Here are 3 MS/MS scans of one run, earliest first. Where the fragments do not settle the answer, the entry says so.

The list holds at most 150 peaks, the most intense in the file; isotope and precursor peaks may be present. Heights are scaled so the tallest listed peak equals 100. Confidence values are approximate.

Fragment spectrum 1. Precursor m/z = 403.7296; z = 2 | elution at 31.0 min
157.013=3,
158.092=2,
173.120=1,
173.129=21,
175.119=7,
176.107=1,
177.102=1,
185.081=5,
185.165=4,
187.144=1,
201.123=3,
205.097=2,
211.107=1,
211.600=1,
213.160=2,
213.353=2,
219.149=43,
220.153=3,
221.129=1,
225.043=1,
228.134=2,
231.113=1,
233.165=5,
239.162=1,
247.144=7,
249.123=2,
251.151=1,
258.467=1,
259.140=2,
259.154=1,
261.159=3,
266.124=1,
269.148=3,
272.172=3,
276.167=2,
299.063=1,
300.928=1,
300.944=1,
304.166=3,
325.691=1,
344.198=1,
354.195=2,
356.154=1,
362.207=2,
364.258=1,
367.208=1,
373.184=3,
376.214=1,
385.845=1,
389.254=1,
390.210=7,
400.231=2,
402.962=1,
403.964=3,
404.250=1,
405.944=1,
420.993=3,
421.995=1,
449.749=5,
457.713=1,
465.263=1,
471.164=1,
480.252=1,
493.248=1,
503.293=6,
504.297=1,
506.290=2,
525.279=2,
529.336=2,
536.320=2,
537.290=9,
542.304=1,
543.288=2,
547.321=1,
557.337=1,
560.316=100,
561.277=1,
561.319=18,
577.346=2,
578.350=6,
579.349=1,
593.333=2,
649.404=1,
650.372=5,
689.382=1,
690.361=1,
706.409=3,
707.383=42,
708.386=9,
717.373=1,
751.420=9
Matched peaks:
- 158.09: y1-NH3
- 175.12: y1
- 177.10: internal-FG-CO
- 205.10: internal-FG
- 219.15: a2
- 220.15: a2 iso1
- 228.13: internal-LN
- 247.14: b2
- 259.14: y2-NH3
- 276.17: y2
- 304.17: b3
- 354.20: y6(2+)
- 373.18: y3-NH3
- 390.21: y3
- 503.29: y4
- 504.30: y4 iso1
- 542.30: y5-H2O
- 543.29: y5-NH3
- 560.32: y5
- 561.32: y5 iso1
- 690.36: y6-NH3
- 707.38: y6
- 708.39: y6 iso1
Call: VFGLNTR
Reliability: 95%
Likely also present: TVIFTIHQPR/3 at m/z 404.57, with b2 201.12, y2 272.17, y3 400.23, y4 537.29, y5 650.37, y6 751.42

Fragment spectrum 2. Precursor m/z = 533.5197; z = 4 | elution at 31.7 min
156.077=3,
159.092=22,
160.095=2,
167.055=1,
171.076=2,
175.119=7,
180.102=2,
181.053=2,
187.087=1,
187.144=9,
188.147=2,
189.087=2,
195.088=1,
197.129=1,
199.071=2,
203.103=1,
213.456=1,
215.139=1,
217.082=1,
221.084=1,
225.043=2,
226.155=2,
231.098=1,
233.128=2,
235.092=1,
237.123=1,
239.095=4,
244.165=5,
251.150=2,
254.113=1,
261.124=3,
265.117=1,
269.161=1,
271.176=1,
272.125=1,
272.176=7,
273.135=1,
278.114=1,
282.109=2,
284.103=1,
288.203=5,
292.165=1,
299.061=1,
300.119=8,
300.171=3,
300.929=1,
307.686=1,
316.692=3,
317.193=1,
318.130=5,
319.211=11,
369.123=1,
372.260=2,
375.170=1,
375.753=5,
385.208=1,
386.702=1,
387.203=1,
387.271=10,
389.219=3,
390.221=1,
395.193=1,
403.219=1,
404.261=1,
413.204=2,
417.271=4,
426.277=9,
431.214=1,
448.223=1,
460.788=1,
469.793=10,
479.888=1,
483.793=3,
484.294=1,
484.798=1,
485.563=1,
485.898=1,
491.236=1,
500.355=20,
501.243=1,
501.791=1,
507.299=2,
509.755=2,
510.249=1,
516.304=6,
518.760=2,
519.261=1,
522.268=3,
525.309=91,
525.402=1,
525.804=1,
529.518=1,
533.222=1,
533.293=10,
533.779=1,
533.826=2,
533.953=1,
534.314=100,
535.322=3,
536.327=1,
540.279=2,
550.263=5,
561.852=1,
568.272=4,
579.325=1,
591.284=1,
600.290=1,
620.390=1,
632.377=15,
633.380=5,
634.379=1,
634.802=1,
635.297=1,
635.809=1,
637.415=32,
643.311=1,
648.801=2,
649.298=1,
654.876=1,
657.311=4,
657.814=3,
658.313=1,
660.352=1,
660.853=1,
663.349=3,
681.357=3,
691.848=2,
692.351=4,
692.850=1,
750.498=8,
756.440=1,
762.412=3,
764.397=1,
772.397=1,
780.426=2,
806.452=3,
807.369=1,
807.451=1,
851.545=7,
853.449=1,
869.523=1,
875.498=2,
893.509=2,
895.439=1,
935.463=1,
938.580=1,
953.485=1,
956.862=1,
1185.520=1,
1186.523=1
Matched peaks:
- 159.09: W immonium
- 160.10: W immonium iso1
- 180.10: b3(2+)
- 226.16: y2-H2O
- 244.17: y2
- 316.69: y5(2+)
- 317.19: y5(2+) iso1
- 372.26: y3
- 386.70: b6(2+)
- 387.20: b6(2+) iso1
- 509.76: b8-H2O(2+)
- 510.25: b8-NH3(2+)
- 518.76: b8(2+)
- 519.26: b8(2+) iso1
- 591.28: b9-H2O(2+)
- 600.29: b9(2+)
- 632.38: y5
- 633.38: y5 iso1
- 634.38: y5 iso2
- 648.80: b10-NH3(2+)
- 649.30: b10-NH3(2+) iso1
- 657.31: b10(2+)
- 657.81: b10(2+) iso1
- 658.31: b10(2+) iso2
- 772.40: b6
- 935.46: b7
Call: KTELYHYTYNWPYKPK
Reliability: 60%
Competing matches: something else [40%]

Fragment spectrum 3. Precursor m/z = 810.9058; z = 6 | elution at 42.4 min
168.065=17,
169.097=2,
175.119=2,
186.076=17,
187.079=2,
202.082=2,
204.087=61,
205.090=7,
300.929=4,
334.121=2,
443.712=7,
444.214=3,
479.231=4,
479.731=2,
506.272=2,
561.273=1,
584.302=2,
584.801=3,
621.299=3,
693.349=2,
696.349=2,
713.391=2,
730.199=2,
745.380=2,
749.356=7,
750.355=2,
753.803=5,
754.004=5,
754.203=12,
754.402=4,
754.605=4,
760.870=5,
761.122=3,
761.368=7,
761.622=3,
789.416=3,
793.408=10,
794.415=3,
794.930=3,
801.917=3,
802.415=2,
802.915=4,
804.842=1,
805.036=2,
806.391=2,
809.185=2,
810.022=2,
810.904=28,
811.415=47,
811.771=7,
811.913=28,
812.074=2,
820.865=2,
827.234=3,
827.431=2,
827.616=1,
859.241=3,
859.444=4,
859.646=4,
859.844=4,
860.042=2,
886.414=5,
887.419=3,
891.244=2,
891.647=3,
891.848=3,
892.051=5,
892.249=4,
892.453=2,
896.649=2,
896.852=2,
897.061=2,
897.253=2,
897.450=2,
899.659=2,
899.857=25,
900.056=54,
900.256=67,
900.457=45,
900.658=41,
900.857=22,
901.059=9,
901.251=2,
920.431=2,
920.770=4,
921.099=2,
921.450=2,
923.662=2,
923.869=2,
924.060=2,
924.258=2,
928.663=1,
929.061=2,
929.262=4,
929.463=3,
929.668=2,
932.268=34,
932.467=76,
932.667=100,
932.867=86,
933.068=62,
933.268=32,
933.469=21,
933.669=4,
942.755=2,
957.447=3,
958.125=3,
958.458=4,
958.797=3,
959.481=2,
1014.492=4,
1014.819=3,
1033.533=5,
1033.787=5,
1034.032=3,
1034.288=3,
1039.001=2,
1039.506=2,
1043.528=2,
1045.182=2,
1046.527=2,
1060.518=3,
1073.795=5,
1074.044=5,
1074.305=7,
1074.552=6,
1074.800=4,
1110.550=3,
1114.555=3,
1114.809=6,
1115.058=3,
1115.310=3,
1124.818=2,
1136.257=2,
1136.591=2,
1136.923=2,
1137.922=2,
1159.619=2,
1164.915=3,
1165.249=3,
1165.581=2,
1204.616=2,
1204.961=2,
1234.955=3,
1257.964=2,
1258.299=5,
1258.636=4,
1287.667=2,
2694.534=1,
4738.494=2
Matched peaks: none made
Call: unidentified

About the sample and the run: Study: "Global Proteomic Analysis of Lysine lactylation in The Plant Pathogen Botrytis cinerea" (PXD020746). Recorded for this sample: organism: Botrytis cinerea; strain: B05.10; material: mycelium; genotype: wild type; medium: YEPD; extract: anti-lactyllysine enriched tryptic peptides. The proteins were cleaved with trypsin. Mass spectrometer: Q Exactive HF. Fragmentation method: HCD.